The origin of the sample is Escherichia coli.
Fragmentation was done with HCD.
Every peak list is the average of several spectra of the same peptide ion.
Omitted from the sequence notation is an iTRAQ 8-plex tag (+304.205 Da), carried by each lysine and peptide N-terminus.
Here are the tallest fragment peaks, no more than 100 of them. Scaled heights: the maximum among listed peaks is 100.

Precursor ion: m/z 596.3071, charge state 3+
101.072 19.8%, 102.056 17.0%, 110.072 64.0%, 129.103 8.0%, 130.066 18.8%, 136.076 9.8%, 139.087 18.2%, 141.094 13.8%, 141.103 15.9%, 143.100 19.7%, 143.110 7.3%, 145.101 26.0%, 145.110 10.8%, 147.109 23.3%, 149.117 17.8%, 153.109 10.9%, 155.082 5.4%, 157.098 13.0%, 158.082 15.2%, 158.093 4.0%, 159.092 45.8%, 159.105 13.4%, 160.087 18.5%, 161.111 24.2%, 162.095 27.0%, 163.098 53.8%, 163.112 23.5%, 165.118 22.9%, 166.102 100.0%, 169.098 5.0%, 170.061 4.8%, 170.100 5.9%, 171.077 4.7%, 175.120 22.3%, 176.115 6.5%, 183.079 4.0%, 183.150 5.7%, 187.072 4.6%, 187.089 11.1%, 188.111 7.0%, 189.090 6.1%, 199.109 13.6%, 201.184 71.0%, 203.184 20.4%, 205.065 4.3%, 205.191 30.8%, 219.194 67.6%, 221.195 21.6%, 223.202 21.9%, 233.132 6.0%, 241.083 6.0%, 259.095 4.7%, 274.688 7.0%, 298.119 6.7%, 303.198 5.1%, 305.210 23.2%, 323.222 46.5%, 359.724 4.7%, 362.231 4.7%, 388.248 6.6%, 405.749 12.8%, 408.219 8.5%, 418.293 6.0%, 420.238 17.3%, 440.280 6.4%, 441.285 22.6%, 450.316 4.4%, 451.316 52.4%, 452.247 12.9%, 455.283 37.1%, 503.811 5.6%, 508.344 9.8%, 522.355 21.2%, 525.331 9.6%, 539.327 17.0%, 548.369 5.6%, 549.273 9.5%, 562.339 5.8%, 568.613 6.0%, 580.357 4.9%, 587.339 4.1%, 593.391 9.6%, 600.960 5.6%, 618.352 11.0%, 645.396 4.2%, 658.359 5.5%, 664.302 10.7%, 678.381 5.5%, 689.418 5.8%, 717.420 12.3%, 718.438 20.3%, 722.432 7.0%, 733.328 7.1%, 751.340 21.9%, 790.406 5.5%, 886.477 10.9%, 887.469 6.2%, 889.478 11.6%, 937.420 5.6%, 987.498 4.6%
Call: DEN(+0.98)SWQEAAK
Confidence in the match: 0.90
Mods: deamidation on N3
Elemental formula: C63[13C]14H119N19[15N]2O27
Monoisotopic mass: 1785.8995 Da
Cleavages seen: 9 of 9
Ions assigned: Q immonium (101.072); E immonium (102.056); W immonium (159.092); intact tag (305.210); b1 (420.238); y1 (451.316); y2 (522.355); b2 (549.273); y3 (593.391); b3 (664.302); y4 (722.432); b4-H2O (733.328); b4 (751.340); b5 (937.420)